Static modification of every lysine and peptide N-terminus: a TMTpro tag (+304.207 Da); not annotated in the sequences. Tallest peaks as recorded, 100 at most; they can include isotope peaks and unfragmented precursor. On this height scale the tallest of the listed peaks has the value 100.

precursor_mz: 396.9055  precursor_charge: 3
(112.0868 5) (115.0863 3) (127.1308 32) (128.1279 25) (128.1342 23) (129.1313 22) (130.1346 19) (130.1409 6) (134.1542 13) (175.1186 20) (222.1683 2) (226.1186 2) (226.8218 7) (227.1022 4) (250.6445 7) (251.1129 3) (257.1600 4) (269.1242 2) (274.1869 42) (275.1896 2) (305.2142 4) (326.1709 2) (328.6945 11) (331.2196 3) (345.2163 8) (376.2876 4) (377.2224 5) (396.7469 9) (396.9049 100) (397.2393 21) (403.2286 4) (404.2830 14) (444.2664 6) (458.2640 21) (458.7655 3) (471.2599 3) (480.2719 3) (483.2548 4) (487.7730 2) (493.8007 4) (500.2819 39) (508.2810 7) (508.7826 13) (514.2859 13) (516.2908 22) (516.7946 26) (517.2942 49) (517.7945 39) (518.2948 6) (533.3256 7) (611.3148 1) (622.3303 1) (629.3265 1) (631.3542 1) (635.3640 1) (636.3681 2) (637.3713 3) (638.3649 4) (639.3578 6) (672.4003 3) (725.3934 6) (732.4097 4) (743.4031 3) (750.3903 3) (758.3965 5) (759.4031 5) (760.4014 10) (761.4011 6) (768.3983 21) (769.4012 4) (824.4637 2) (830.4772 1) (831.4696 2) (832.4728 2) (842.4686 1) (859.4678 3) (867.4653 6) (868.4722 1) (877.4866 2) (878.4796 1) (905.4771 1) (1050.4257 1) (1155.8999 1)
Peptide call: VERPEVR, probability 0.99
Formula: C45[13C]7H90N14[15N]2O15
Theoretical neutral mass: 1187.6947 Da
Mass error: -0.0 ppm
Explained intensity: 62%
Bond coverage: 6 of 6
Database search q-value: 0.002
Neutral mass: 1187.695 Da
Order not fixed by the main ion series: none
Peak identities:
175.1186 → y1
274.1869 → y2
403.2286 → y3
500.2819 → y4
250.6445 → y4²⁺
328.6945 → y5²⁺
404.2830 → b1
533.3256 → b2
345.2163 → b3²⁺
458.2640 → b5²⁺
257.1600 → y2-NH3
483.2548 → y4-NH3
639.3578 → y5-NH3
768.3983 → y6-NH3
672.4003 → b3-NH3
376.2876 → a1
396.9049 → parent³⁺
227.1022 → internal PE
326.1709 → internal PEV
112.0868 → immonium R-NH3
305.2142 → tag ion
127.1308 → tag reporter
128.1279 → tag reporter
128.1342 → tag reporter
129.1313 → tag reporter
130.1346 → tag reporter
130.1409 → tag reporter
134.1542 → tag reporter
275.1896 → y2 13C
397.2393 → parent³⁺ 13C
458.7655 → b5²⁺ 13C
769.4012 → y6-NH3 13C

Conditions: The sample was digested using trypsin. Acquisition instrument: Orbitrap Fusion Lumos.